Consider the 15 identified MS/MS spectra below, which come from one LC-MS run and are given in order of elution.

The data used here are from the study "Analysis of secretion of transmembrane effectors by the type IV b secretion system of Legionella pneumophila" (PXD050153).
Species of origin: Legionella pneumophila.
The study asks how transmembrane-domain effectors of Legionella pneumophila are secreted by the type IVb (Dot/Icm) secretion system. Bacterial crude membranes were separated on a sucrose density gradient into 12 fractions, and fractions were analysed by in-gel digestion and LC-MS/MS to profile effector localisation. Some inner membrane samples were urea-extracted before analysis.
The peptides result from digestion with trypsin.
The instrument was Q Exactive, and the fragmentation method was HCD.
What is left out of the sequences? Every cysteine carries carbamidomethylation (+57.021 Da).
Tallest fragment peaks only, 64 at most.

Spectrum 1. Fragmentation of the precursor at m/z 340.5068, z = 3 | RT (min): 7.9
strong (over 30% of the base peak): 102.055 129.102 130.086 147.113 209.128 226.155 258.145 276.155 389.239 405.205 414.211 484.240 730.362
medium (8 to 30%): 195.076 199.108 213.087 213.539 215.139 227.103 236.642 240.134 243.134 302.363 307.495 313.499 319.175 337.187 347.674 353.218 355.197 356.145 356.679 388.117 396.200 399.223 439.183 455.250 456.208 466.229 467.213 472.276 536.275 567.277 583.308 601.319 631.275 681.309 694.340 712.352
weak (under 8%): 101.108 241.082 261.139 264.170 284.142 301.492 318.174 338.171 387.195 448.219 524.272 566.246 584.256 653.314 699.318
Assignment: KPEEM[Oxidation]LEK
Match confidence: very high
Ion assignments: 147.113 is y1+ | 276.155 is y2+ | 389.239 is y3+ | 536.275 is y4+ | 226.155 is b2+ | 355.197 is b3+ | 484.240 is b4+ | 631.275 is b5+ | 129.102 is y1-H2O+ | 130.086 is y1-NH3+ | 258.145 is y2-H2O+ | 472.276 is y4-CH4SO+ | 601.319 is y5-CH4SO+ | 730.362 is y6-CH4SO+ | 209.128 is b2-NH3+ | 337.187 is b3-H2O+ | 338.171 is b3-NH3+ | 466.229 is b4-H2O+ | 467.213 is b4-NH3+ | 567.277 is b5-CH4SO+ | 101.108 is a1+ | 319.175 is p-CH4SO+++ | 199.108 is int(PE-CO) | 215.139 is int(LE-CO) | 227.103 is int(PE) | 243.134 is int(LE) | 356.145 is int(PEE) | 102.055 is E immonium

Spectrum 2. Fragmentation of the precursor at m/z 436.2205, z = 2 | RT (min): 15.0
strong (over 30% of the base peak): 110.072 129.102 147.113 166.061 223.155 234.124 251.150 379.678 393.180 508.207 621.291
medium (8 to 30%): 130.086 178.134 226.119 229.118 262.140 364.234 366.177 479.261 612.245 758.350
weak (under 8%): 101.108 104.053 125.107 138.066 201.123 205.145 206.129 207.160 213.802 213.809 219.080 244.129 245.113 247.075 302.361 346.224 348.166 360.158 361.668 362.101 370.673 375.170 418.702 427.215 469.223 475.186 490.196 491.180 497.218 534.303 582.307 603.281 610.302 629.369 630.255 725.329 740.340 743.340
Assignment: LHIDMDK
Match confidence: very high
Ion assignments: 147.113 is y1+ | 262.140 is y2+ | 393.180 is y3+ | 508.207 is y4+ | 621.291 is y5+ | 758.350 is y6+ | 379.678 is y6++ | 251.150 is b2+ | 364.234 is b3+ | 479.261 is b4+ | 610.302 is b5+ | 725.329 is b6+ | 129.102 is y1-H2O+ | 130.086 is y1-NH3+ | 244.129 is y2-H2O+ | 245.113 is y2-NH3+ | 375.170 is y3-H2O+ | 490.196 is y4-H2O+ | 491.180 is y4-NH3+ | 603.281 is y5-H2O+ | 740.340 is y6-H2O+ | 370.673 is y6-H2O++ | 346.224 is b3-H2O+ | 223.155 is a2+ | 582.307 is a5+ | 427.215 is p-H2O++ | 201.123 is int(ID-CO) | 219.080 is int(DM-CO) | 229.118 is int(ID) | 247.075 is int(DM) | 360.158 is int(IDM) | 362.101 is int(DMD) | 366.177 is int(HID) | 475.186 is int(IDMD) | 497.218 is int(HIDM) | 101.108 is K immonium | 104.053 is M immonium | 110.072 is H immonium

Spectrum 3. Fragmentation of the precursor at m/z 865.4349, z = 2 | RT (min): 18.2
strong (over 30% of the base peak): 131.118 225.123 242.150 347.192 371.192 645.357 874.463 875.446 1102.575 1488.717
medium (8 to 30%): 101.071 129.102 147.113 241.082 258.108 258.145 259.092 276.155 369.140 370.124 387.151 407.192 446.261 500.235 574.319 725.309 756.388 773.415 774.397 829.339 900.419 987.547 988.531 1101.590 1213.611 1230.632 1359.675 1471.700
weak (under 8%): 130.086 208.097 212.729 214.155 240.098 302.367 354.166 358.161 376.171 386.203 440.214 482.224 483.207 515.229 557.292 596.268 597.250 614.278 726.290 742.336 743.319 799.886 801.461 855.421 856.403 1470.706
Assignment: LQEEQNVTQAEIAEK
Match confidence: very high
Ion assignments: 147.113 is y1+ | 276.155 is y2+ | 347.192 is y3+ | 988.531 is y9+ | 1102.575 is y10+ | 1230.632 is y11+ | 1359.675 is y12+ | 1488.717 is y13+ | 242.150 is b2+ | 371.192 is b3+ | 500.235 is b4+ | 742.336 is b6+ | 129.102 is y1-H2O+ | 130.086 is y1-NH3+ | 258.145 is y2-H2O+ | 1213.611 is y11-NH3+ | 1470.706 is y13-H2O+ | 1471.700 is y13-NH3+ | 799.886 is y14-H2O++ | 225.123 is b2-NH3+ | 354.166 is b3-NH3+ | 482.224 is b4-H2O+ | 483.207 is b4-NH3+ | 725.309 is b6-NH3+ | 214.155 is a2+ | 240.098 is int(QE-H2O) | 241.082 is int(EE-H2O) | 258.108 is int(QE) | 259.092 is int(EE) | 369.140 is int(QEE-H2O) | 387.151 is int(QEE) | 101.071 is Q immonium

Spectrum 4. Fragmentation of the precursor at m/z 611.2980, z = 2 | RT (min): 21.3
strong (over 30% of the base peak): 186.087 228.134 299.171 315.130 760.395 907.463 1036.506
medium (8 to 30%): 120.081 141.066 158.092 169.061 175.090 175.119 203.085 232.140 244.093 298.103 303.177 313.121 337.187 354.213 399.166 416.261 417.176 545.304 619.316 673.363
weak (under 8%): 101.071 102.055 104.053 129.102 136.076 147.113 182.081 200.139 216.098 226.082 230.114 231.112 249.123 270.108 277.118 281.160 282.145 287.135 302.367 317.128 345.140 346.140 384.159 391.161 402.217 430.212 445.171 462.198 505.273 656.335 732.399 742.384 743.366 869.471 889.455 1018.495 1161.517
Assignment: ANEFSQELAGR
Match confidence: very high
Ion assignments: 175.119 is y1+ | 232.140 is y2+ | 303.177 is y3+ | 416.261 is y4+ | 545.304 is y5+ | 673.363 is y6+ | 337.187 is y6++ | 760.395 is y7+ | 907.463 is y8+ | 1036.506 is y9+ | 186.087 is b2+ | 315.130 is b3+ | 462.198 is b4+ | 656.335 is y6-NH3+ | 742.384 is y7-H2O+ | 743.366 is y7-NH3+ | 889.455 is y8-H2O+ | 1018.495 is y9-H2O+ | 169.061 is b2-NH3+ | 298.103 is b3-NH3+ | 445.171 is b4-NH3+ | 158.092 is a2+ | 287.135 is a3+ | 216.098 is int(SQ) | 226.082 is int(NE-H2O) | 244.093 is int(NE) | 249.123 is int(EF-CO) | 277.118 is int(EF) | 345.140 is int(SQE) | 391.161 is int(NEF) | 101.071 is Q immonium | 102.055 is E immonium | 120.081 is F immonium

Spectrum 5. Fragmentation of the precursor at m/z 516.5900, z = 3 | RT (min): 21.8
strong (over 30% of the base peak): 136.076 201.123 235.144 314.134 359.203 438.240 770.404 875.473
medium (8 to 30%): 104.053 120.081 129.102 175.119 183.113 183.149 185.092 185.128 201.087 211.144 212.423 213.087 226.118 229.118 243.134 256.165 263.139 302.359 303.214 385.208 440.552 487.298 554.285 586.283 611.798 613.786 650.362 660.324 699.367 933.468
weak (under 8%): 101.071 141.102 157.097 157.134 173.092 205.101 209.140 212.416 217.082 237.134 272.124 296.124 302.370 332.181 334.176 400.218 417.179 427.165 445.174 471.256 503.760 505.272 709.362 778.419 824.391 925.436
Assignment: DLPDTMPQYKPSR
Match confidence: very high
Ion assignments: 175.119 is y1+ | 359.203 is y3+ | 487.298 is y4+ | 650.362 is y5+ | 778.419 is y6+ | 875.473 is y7+ | 438.240 is y7++ | 503.760 is y8++ | 554.285 is y9++ | 611.798 is y10++ | 660.324 is y11++ | 440.552 is y11+++ | 229.118 is b2+ | 201.123 is a2+ | 157.097 is int(PS-CO) | 183.149 is int(LP-CO) | 185.092 is int(PS) | 211.144 is int(LP) | 213.087 is int(PD) | 217.082 is int(DT) | 226.118 is int(PQ) | 296.124 is int(PDT-H2O) | 314.134 is int(PDT) | 445.174 is int(PDTM) | 101.071 is Q immonium | 104.053 is M immonium | 136.076 is Y immonium

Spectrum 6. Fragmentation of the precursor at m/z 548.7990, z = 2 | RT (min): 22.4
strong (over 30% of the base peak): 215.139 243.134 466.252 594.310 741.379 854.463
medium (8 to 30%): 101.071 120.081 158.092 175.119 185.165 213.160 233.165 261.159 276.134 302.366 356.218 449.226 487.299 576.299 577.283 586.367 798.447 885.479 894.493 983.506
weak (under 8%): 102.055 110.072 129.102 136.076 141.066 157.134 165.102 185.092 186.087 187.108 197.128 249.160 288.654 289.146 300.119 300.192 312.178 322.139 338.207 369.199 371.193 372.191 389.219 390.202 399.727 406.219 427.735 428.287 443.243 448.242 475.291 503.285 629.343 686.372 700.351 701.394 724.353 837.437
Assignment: LELFQPGHR
Match confidence: very high
Ion assignments: 175.119 is y1+ | 312.178 is y2+ | 369.199 is y3+ | 466.252 is y4+ | 594.310 is y5+ | 741.379 is y6+ | 371.193 is y6++ | 854.463 is y7+ | 427.735 is y7++ | 983.506 is y8+ | 243.134 is b2+ | 356.218 is b3+ | 503.285 is b4+ | 158.092 is y1-NH3+ | 448.242 is y4-H2O+ | 449.226 is y4-NH3+ | 577.283 is y5-NH3+ | 289.146 is y5-NH3++ | 724.353 is y6-NH3+ | 837.437 is y7-NH3+ | 338.207 is b3-H2O+ | 215.139 is a2+ | 475.291 is a4+ | 233.165 is int(LF-CO) | 261.159 is int(LF) | 276.134 is int(FQ) | 372.191 is int(ELF-H2O) | 389.219 is int(LFQ) | 390.202 is int(ELF) | 101.071 is Q immonium | 102.055 is E immonium | 110.072 is H immonium | 120.081 is F immonium

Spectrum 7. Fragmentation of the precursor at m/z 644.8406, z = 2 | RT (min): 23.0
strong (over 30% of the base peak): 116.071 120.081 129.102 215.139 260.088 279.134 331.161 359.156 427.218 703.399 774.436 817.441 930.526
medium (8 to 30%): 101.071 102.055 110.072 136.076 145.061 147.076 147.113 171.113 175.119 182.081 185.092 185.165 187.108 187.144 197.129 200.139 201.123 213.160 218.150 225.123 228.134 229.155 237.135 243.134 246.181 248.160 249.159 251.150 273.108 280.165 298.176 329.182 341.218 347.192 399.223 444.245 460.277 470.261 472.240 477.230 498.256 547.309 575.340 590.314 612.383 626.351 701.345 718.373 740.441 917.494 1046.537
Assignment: SGDVIVQINDTK
Match confidence: very high
Ion assignments: 147.113 is y1+ | 248.160 is y2+ | 477.230 is y4+ | 590.314 is y5+ | 718.373 is y6+ | 817.441 is y7+ | 930.526 is y8+ | 145.061 is b2+ | 260.088 is b3+ | 359.156 is b4+ | 472.240 is b5+ | 129.102 is y1-H2O+ | 701.345 is y6-NH3+ | 331.161 is a4+ | 444.245 is a5+ | 341.218 is int(IVQ) | 101.071 is Q immonium

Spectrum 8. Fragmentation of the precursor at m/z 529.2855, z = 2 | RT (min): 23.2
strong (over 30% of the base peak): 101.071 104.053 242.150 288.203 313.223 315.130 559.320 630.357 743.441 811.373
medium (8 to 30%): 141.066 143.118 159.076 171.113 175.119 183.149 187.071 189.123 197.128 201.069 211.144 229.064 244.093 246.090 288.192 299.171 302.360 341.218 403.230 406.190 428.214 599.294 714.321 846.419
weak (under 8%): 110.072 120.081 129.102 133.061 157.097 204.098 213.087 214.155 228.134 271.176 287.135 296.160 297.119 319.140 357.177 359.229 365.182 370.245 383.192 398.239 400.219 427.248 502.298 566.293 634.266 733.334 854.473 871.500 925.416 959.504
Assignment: ADQLAGVDLR
Match confidence: very high
Ion assignments: 175.119 is y1+ | 288.203 is y2+ | 403.230 is y3+ | 502.298 is y4+ | 559.320 is y5+ | 630.357 is y6+ | 743.441 is y7+ | 871.500 is y8+ | 187.071 is b2+ | 315.130 is b3+ | 428.214 is b4+ | 271.176 is y2-NH3+ | 854.473 is y8-NH3+ | 427.248 is y8-H2O++ | 297.119 is b3-H2O+ | 159.076 is a2+ | 287.135 is a3+ | 400.219 is a4+ | 129.102 is int(GV-CO) | 157.097 is int(GV) | 214.155 is int(QL-CO) | 228.134 is int(AGV) | 242.150 is int(QL) | 244.093 is int(DQ) | 341.218 is int(LAGV) | 357.177 is int(DQL) | 101.071 is Q immonium

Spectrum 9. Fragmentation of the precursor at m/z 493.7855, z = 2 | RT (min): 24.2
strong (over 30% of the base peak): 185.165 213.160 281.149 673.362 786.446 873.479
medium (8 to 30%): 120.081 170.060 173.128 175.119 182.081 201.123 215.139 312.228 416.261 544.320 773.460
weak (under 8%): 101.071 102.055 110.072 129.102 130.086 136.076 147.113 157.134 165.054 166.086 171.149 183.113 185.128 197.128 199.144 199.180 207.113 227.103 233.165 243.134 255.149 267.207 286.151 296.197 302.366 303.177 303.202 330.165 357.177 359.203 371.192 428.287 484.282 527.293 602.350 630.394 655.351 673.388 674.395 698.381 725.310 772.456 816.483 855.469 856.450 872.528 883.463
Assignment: ISLEQLQR
Match confidence: very high
Ion assignments: 175.119 is y1+ | 303.177 is y2+ | 416.261 is y3+ | 544.320 is y4+ | 673.362 is y5+ | 786.446 is y6+ | 873.479 is y7+ | 201.123 is b2+ | 286.151 is y2-NH3+ | 527.293 is y4-NH3+ | 655.351 is y5-H2O+ | 855.469 is y7-H2O+ | 856.450 is y7-NH3+ | 183.113 is b2-H2O+ | 296.197 is b3-H2O+ | 173.128 is a2+ | 330.165 is int(SLE) | 371.192 is int(LEQ) | 101.071 is Q immonium | 102.055 is E immonium

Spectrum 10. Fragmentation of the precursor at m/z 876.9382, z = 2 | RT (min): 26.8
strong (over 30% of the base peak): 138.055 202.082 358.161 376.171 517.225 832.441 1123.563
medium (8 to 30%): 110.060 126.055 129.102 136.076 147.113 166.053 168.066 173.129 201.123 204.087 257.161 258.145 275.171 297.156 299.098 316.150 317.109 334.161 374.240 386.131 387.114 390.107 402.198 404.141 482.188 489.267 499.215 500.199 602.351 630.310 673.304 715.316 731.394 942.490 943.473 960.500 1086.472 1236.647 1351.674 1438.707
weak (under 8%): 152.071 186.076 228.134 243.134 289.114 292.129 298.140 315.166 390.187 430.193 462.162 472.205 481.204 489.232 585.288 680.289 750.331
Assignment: ISNSDIYQTELDVQK
Match confidence: very high
Ion assignments: 147.113 is y1+ | 275.171 is y2+ | 374.240 is y3+ | 489.267 is y4+ | 602.351 is y5+ | 731.394 is y6+ | 832.441 is y7+ | 960.500 is y8+ | 1123.563 is y9+ | 1236.647 is y10+ | 1351.674 is y11+ | 1438.707 is y12+ | 201.123 is b2+ | 315.166 is b3+ | 402.198 is b4+ | 517.225 is b5+ | 630.310 is b6+ | 129.102 is y1-H2O+ | 257.161 is y2-H2O+ | 258.145 is y2-NH3+ | 942.490 is y8-H2O+ | 943.473 is y8-NH3+ | 297.156 is b3-H2O+ | 298.140 is b3-NH3+ | 499.215 is b5-H2O+ | 500.199 is b5-NH3+ | 173.129 is a2+ | 489.232 is a5+ | 202.082 is int(SN) | 228.134 is int(VQ) | 243.134 is int(EL) | 289.114 is int(SNS) | 292.129 is int(YQ) | 299.098 is int(NSD-H2O) | 316.150 is int(SDI) | 317.109 is int(NSD) | 358.161 is int(ELD) | 404.141 is int(SNSD) | 430.193 is int(NSDI) | 136.076 is Y immonium

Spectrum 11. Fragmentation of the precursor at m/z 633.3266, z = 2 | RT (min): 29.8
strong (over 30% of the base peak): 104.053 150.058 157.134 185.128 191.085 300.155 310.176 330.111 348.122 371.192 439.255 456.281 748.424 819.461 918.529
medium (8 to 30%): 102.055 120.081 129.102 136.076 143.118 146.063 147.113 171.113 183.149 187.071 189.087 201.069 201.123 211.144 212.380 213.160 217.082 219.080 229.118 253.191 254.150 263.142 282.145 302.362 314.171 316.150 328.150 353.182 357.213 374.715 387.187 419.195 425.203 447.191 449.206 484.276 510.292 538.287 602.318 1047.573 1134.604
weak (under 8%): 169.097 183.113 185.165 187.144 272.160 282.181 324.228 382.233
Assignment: MSEVAPIIDYK
Match confidence: very high
Ion assignments: 147.113 is y1+ | 310.176 is y2+ | 425.203 is y3+ | 538.287 is y4+ | 748.424 is y6+ | 374.715 is y6++ | 819.461 is y7+ | 918.529 is y8+ | 1047.573 is y9+ | 1134.604 is y10+ | 219.080 is b2+ | 348.122 is b3+ | 447.191 is b4+ | 129.102 is y1-H2O+ | 201.069 is b2-H2O+ | 330.111 is b3-H2O+ | 191.085 is a2+ | 419.195 is a4+ | 143.118 is int(VA-CO) | 169.097 is int(AP) | 171.113 is int(VA) | 183.149 is int(PI-CO) | 189.087 is int(SE-CO) | 201.123 is int(EV-CO) | 211.144 is int(PI) | 217.082 is int(SE) | 229.118 is int(EV) | 282.145 is int(EVA-H2O) | 282.181 is int(API) | 300.155 is int(EVA) | 316.150 is int(SEV) | 324.228 is int(PII) | 387.187 is int(SEVA) | 439.255 is int(PIID) | 602.318 is int(PIIDY) | 102.055 is E immonium | 104.053 is M immonium | 136.076 is Y immonium

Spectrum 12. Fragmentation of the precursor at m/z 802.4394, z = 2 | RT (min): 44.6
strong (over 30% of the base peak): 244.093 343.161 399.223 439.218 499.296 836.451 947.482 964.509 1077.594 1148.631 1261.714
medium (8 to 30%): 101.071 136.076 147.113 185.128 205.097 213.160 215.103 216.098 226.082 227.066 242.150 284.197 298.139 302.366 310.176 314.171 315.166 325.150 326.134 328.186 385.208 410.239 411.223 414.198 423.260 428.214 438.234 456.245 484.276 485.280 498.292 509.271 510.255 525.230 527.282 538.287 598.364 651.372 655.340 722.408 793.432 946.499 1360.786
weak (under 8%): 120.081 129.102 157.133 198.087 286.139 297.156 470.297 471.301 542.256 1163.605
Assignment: QDVLAIQNALDLYK
Match confidence: very high
Ion assignments: 147.113 is y1+ | 310.176 is y2+ | 423.260 is y3+ | 538.287 is y4+ | 651.372 is y5+ | 722.408 is y6+ | 836.451 is y7+ | 964.509 is y8+ | 1077.594 is y9+ | 1148.631 is y10+ | 1261.714 is y11+ | 1360.786 is y12+ | 244.093 is b2+ | 343.161 is b3+ | 456.245 is b4+ | 527.282 is b5+ | 129.102 is y1-H2O+ | 946.499 is y8-H2O+ | 947.482 is y8-NH3+ | 226.082 is b2-H2O+ | 227.066 is b2-NH3+ | 325.150 is b3-H2O+ | 326.134 is b3-NH3+ | 438.234 is b4-H2O+ | 439.218 is b4-NH3+ | 509.271 is b5-H2O+ | 510.255 is b5-NH3+ | 1163.605 is b11-H2O+ | 101.071 is a1+ | 216.098 is a2+ | 315.166 is a3+ | 793.432 is p-H2O++ | 157.133 is int(LA-CO) | 185.128 is int(LA) | 213.160 is int(VL) | 215.103 is int(DV) | 242.150 is int(IQ) | 284.197 is int(VLA) | 328.186 is int(DVL) | 399.223 is int(DVLA) | 414.198 is int(NALD) | 136.076 is Y immonium

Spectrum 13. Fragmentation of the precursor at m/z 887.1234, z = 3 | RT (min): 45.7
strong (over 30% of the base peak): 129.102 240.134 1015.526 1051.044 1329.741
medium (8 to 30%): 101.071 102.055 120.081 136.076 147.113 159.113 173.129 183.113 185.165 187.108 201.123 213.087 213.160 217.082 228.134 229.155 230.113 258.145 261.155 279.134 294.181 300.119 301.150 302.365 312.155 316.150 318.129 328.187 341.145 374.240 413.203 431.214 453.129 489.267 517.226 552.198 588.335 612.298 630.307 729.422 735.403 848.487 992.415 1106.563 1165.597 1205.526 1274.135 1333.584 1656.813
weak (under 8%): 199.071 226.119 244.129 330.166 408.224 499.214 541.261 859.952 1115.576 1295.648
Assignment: LSETQAPVDDEIREDILFVDLNK
Match confidence: very high
Ion assignments: 147.113 is y1+ | 261.155 is y2+ | 374.240 is y3+ | 489.267 is y4+ | 588.335 is y5+ | 735.403 is y6+ | 848.487 is y7+ | 859.952 is y14++ | 1015.526 is y17++ | 1051.044 is y18++ | 1165.597 is y20++ | 201.123 is b2+ | 330.166 is b3+ | 431.214 is b4+ | 630.307 is b6+ | 129.102 is y1-H2O+ | 244.129 is y2-NH3+ | 1106.563 is y19-NH3++ | 183.113 is b2-H2O+ | 312.155 is b3-H2O+ | 413.203 is b4-H2O+ | 541.261 is b5-H2O+ | 612.298 is b6-H2O+ | 173.129 is a2+ | 199.071 is int(SE-H2O) | 217.082 is int(SE) | 228.134 is int(LN) | 230.113 is int(TQ) | 300.119 is int(SET-H2O) | 301.150 is int(TQA) | 318.129 is int(SET) | 328.187 is int(VDL) | 101.071 is Q immonium | 102.055 is E immonium | 120.081 is F immonium

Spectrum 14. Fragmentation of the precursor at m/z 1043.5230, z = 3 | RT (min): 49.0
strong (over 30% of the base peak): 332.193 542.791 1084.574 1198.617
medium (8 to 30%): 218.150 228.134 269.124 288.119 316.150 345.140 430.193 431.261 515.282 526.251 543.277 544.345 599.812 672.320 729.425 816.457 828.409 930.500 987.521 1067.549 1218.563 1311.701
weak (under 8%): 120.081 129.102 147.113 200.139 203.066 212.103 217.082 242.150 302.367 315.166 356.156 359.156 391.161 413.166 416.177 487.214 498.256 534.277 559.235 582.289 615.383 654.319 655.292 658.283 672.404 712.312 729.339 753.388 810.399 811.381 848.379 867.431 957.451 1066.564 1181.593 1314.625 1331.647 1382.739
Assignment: SDLNIEGVENFIQTDAAINPGNSGGALVNAK
Match confidence: very high
Ion assignments: 147.113 is y1+ | 218.150 is y2+ | 332.193 is y3+ | 431.261 is y4+ | 544.345 is y5+ | 615.383 is y6+ | 672.404 is y7+ | 729.425 is y8+ | 816.457 is y9+ | 930.500 is y10+ | 987.521 is y11+ | 1084.574 is y12+ | 542.791 is y12++ | 1198.617 is y13+ | 599.812 is y13++ | 1311.701 is y14+ | 1382.739 is y15+ | 203.066 is b2+ | 316.150 is b3+ | 430.193 is b4+ | 543.277 is b5+ | 672.320 is b6+ | 729.339 is b7+ | 828.409 is b8+ | 957.451 is b9+ | 1218.563 is b11+ | 1331.647 is b12+ | 129.102 is y1-H2O+ | 200.139 is y2-H2O+ | 315.166 is y3-NH3+ | 1066.564 is y12-H2O+ | 1067.549 is y12-NH3+ | 534.277 is y12-NH3++ | 1181.593 is y13-NH3+ | 413.166 is b4-NH3+ | 526.251 is b5-NH3+ | 655.292 is b6-NH3+ | 712.312 is b7-NH3+ | 810.399 is b8-H2O+ | 811.381 is b8-NH3+ | 1314.625 is b12-NH3+ | 515.282 is a5+ | 212.103 is int(NP) | 217.082 is int(TD) | 228.134 is int(LN) | 242.150 is int(IQ) | 269.124 is int(NPG) | 288.119 is int(TDA) | 345.140 is int(QTD) | 356.156 is int(PGNS) | 359.156 is int(TDAA) | 391.161 is int(ENF) | 416.177 is int(QTDA) | 120.081 is F immonium

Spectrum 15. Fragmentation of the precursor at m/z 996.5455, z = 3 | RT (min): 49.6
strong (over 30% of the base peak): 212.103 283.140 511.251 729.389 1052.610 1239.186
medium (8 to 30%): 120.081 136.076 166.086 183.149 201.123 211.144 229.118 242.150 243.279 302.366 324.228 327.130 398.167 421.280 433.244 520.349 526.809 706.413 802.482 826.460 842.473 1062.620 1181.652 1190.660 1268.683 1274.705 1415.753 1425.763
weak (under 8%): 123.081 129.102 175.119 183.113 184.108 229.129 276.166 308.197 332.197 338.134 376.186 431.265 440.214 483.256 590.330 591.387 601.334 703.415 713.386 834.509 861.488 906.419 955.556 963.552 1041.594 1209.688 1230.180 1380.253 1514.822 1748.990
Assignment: IDPNAPPILVADKEVFSEPLLPINETR
Match confidence: very high
Ion assignments: 175.119 is y1+ | 276.166 is y2+ | 729.389 is y6+ | 842.473 is y7+ | 955.556 is y8+ | 1052.610 is y9+ | 526.809 is y9++ | 1181.652 is y10+ | 1268.683 is y11+ | 1415.753 is y12+ | 1514.822 is y13+ | 1190.660 is y21++ | 1239.186 is y22++ | 1274.705 is y23++ | 1380.253 is y25++ | 229.118 is b2+ | 440.214 is b4+ | 511.251 is b5+ | 1230.180 is y22-H2O++ | 201.123 is a2+ | 483.256 is a5+ | 183.149 is int(PI-CO) | 184.108 is int(PN-CO) | 211.144 is int(PI) | 212.103 is int(PN) | 283.140 is int(PNA) | 308.197 is int(PPI) | 324.228 is int(PIL) | 327.130 is int(DPN) | 376.186 is int(EVF) | 398.167 is int(DPNA) | 421.280 is int(PPIL) | 520.349 is int(PPILV) | 590.330 is int(PNAPPI) | 591.387 is int(PPILVA) | 120.081 is F immonium